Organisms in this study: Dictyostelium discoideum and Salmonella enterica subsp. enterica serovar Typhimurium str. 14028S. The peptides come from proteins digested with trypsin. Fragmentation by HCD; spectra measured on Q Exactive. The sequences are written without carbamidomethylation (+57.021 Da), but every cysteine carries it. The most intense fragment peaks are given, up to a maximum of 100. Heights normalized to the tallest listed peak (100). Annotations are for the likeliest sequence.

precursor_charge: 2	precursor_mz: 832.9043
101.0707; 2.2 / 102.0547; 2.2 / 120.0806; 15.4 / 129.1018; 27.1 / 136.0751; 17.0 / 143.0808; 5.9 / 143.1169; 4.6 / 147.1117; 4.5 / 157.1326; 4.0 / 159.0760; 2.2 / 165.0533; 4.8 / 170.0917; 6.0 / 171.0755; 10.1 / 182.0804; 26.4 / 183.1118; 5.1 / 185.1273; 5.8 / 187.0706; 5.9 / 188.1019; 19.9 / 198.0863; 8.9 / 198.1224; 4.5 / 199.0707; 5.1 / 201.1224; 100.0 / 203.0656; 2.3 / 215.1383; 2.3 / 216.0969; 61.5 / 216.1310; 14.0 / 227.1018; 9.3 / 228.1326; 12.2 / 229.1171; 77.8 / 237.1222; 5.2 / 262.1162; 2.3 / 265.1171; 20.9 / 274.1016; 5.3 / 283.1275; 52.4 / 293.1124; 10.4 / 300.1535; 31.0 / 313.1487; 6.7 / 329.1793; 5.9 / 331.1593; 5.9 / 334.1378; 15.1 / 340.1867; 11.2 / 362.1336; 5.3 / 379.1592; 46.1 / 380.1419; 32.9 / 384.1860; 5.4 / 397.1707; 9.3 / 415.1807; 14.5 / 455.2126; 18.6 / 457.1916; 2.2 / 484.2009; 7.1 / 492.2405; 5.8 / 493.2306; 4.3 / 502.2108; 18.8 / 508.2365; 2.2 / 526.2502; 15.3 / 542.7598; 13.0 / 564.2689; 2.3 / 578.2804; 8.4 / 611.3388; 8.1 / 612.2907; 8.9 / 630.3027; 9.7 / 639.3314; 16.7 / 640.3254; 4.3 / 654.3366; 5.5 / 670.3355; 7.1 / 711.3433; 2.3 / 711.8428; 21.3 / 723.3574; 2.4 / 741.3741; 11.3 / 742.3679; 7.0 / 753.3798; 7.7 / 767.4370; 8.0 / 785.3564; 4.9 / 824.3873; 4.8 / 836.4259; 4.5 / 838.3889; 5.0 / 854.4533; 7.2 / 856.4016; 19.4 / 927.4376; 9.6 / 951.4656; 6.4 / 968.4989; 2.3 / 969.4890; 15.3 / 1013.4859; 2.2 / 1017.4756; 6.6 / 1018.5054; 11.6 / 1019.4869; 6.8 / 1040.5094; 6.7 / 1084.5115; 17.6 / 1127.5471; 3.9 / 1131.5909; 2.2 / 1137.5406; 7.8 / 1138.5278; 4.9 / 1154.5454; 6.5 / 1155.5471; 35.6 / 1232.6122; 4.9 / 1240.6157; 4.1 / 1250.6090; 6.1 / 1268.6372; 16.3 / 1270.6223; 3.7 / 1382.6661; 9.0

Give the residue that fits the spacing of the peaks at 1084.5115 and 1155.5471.
Here the gap is 71.0356, a match for alanine (A) with its residue mass of 71.0371.

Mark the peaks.
y1 182.0804 | y2 283.1275 | y3 397.1707 | y11 1250.6090 | b2 229.1171 | b3 300.1535 | b4 415.1807 | b5 502.2108 | b6 630.3027 | b8 856.4016 | b9 969.4890 | b10 1084.5115 | b10(2+) 542.7598 | b11 1155.5471 | b11(2+) 578.2804 | b12 1268.6372 | b13 1382.6661 | b14(2+) 742.3679 | y2-H2O 265.1171 | y3-H2O 379.1592 | y3-NH3 380.1419 | y4-H2O 492.2405 | y4-NH3 493.2306 | y5-NH3 564.2689 | y9-H2O 1017.4756 | y11-H2O 1232.6122 | b5-H2O 484.2009 | b6-H2O 612.2907 | b8-H2O 838.3889 | b9-H2O 951.4656 | b11-H2O 1137.5406 | b11-NH3 1138.5278 | a2 201.1224 | a11 1127.5471 | prec-NH3(2+) 824.3873 | int LA-CO 157.1326 | int AD-CO 159.0760 | int LA 185.1273 | int AD 187.0706 | int NT-CO 188.1019 | int NT-H2O 198.0863 | int DS 203.0656 | int NT 216.0969 | int PE 227.1018 | int LN 228.1326 | int ADS 274.1016 | int DSK-H2O 313.1487 | int LNT 329.1793 | int DSK 331.1593 | int PEL 340.1867 | int PELD 455.2126 | int PELDA 526.2502 | int PELDAL 639.3314 | immonium E 102.0547 | immonium Y 136.0751

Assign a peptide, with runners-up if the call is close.
DLADSKPELDALNTY
P(correct): 99%

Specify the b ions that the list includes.
b2, b3, b4, b5, b6, b8, b9, b10, b11, b12, b13 and b14.

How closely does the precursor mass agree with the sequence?
Using the theoretical m/z of 832.9043, one obtains an error of 0.0 ppm.